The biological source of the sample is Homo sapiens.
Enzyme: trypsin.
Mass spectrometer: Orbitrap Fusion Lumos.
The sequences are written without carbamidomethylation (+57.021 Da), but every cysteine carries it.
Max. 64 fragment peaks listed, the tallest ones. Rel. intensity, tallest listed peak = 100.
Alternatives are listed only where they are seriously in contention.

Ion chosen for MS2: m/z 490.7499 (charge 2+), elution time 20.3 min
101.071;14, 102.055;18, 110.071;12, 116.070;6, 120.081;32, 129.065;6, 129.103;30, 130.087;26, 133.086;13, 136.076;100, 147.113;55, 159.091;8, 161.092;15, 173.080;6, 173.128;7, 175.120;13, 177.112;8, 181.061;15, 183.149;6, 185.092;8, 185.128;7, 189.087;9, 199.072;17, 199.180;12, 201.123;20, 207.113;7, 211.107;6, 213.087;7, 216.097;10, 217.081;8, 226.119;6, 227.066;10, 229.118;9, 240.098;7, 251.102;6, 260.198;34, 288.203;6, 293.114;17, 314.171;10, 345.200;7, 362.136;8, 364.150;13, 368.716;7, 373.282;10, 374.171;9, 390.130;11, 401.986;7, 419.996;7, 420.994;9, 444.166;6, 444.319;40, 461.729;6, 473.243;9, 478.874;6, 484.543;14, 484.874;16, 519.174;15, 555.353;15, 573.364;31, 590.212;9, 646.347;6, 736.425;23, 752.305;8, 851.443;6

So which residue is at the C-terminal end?
Residue: lysine (K).

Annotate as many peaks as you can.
{"102.055": "a1", "129.103": "y1-H2O", "130.087": "y1-NH3", "136.076": "imm. Y", "147.113": "y1", "185.128": "AL internal", "217.081": "a2", "227.066": "b2-H2O", "260.198": "y2", "293.114": "YE internal", "314.171": "EAL internal", "364.150": "YEA internal", "368.716": "y6^2", "373.282": "y3", "390.130": "b3-H2O", "444.319": "y4", "519.174": "b4-H2O", "555.353": "y5-H2O", "573.364": "y5", "590.212": "b5-H2O", "736.425": "y6"}

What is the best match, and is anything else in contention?
EDYEALIK - near certain, 98%

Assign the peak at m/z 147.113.
The peak at m/z 147.113 is assigned to y1, which represents the last residue (K), charge 1+.